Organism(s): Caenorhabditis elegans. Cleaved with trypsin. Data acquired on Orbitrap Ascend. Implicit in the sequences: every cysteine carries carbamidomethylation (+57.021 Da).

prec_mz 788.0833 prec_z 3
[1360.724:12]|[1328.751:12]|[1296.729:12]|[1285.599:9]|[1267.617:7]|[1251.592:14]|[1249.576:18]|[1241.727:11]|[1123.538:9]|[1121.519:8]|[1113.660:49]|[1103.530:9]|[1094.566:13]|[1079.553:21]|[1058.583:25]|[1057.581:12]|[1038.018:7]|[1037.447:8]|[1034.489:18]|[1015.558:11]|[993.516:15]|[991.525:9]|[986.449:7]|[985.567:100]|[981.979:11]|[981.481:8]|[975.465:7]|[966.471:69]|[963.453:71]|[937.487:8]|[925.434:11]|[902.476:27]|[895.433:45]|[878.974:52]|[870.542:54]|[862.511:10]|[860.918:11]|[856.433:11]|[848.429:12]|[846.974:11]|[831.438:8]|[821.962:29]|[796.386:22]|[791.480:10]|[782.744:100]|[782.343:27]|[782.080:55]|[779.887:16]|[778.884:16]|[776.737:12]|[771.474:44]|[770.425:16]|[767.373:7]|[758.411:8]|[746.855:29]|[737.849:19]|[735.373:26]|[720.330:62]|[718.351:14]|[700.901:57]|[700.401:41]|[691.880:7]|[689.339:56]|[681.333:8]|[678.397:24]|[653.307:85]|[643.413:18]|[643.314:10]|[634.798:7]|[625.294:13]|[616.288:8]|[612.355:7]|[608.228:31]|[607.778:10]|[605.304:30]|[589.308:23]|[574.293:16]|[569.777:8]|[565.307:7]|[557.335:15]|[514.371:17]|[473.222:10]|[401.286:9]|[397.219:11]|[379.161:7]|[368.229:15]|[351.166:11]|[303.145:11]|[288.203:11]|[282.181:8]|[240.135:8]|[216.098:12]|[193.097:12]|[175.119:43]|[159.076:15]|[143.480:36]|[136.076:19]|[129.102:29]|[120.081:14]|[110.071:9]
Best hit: no reliable match